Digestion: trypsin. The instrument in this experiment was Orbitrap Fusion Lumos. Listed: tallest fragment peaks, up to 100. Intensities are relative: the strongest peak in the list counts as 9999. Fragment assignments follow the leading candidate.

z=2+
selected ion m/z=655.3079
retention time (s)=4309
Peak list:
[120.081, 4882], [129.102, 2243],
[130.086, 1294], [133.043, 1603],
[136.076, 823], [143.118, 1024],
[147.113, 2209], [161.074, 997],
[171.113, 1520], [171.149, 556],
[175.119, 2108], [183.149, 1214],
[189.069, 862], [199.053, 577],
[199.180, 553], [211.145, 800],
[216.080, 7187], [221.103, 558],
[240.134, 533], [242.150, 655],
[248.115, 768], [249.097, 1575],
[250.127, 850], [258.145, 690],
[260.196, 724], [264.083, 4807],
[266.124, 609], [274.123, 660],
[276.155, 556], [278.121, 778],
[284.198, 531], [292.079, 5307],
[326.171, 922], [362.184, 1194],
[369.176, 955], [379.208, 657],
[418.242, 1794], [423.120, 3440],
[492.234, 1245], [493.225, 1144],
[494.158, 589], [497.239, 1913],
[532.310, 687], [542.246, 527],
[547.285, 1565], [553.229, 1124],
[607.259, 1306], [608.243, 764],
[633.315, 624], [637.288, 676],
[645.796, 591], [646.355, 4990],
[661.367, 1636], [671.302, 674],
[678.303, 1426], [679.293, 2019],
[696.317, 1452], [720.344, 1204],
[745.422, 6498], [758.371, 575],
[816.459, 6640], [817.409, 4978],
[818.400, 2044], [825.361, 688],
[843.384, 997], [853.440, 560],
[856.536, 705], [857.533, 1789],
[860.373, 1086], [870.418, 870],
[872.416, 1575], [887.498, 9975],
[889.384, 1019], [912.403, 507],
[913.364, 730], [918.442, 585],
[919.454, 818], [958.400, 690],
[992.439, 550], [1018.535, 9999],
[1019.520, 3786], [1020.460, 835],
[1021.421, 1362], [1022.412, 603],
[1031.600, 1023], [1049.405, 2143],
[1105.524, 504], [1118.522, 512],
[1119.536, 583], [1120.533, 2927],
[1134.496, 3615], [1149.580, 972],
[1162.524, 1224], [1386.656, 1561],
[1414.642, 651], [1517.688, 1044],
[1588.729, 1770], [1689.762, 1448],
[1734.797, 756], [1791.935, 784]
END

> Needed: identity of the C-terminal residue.
Residue: arginine (R).

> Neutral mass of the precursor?
It comes to 1308.601 Da, via (m/z − 1.00728) × 2.

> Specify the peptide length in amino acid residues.
Peptide length = 12 residues.

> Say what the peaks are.
133.04 → a1
175.12 → y1
242.15 → internal AAV
264.08 → a2
274.12 → internal MAA
292.08 → b2
418.24 → y4
423.12 → b3
494.16 → b4
547.29 → y5
646.36 → y6
745.42 → y7
816.46 → y8
887.50 → y9
1018.54 → y10
1149.58 → y11

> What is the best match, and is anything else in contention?
C(cam)MMAAVVEATAR, very high

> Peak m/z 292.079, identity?
The peak at m/z 292.079 is assigned to b2, which represents the first 2 residues (CM), charge 1+.